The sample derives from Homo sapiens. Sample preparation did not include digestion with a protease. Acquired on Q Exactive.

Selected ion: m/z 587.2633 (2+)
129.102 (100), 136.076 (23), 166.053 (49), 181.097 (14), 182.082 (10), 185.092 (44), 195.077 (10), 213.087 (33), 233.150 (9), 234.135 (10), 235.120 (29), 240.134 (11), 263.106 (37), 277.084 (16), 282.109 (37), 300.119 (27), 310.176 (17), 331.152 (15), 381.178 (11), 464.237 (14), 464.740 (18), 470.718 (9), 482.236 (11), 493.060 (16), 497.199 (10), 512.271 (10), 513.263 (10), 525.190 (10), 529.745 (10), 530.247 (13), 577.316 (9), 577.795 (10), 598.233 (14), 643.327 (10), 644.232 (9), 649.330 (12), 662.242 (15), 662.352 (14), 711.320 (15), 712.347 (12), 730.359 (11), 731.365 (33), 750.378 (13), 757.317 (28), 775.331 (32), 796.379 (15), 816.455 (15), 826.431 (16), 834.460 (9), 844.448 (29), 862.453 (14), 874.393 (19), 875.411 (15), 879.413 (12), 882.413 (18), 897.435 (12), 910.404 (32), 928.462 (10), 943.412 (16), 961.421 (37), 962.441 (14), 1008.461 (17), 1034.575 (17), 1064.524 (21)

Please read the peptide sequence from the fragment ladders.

The 2+ precursor ion, m/z 587.2633, has neutral mass 1172.512 Da.

From a start of water plus a proton (19.018), the y ions read from the C-terminal end:
y1 166.053: +147.035 = M(+15.99)
y 525.190: +359.137 = a gap, not read here
y 662.242: +137.052 = H
y 775.331: +113.089 = L/I
y 874.393: +99.062 = V
y 961.421: +87.028 = S
What is left from the last y ion to MH+: 212.10 = possibly D + P

Series: b; read from: N-terminus; start: a proton (1.007):
b2 213.087: +212.080 = possibly D + P
b3 300.119: +87.032 = S
b5 512.271: +212.152 = possibly L/I + V
b6 649.330: +137.059 = H
b7 750.378: +101.048 = T
b8 879.413: +129.035 = E
b9 1008.461: +129.048 = E
Gap between the last b ion and the whole peptide (MH+, less water): 147.05 = M(+15.99)

Sequence with mass gaps: (212.080 Da)SVLHTEEM(ox). Mass does not tell L from I, so L stands for either.

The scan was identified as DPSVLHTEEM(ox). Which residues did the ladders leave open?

212.080 = DP (calculated 212.080)
Total: 1172.502 Da calculated, 1172.512 Da from the precursor.

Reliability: almost certain
Explained peaks: y1 = 166.053; a2 = 185.092; b2-H2O = 195.077; b2 = 213.087; y2-H2O = 277.084; b3-H2O = 282.109; b3 = 300.119; b4-H2O = 381.178; int HTEE = 497.199; b5 = 512.271; y4 = 525.190; y9²⁺ = 529.745; y5-H2O = 644.232; b6 = 649.330; y5 = 662.242; b7 = 750.378; y6-H2O = 757.317; y6 = 775.331; y7 = 874.393; b8 = 879.413; y8-CH4SO = 897.435; y8-H2O = 943.412; y8 = 961.421; b9 = 1008.461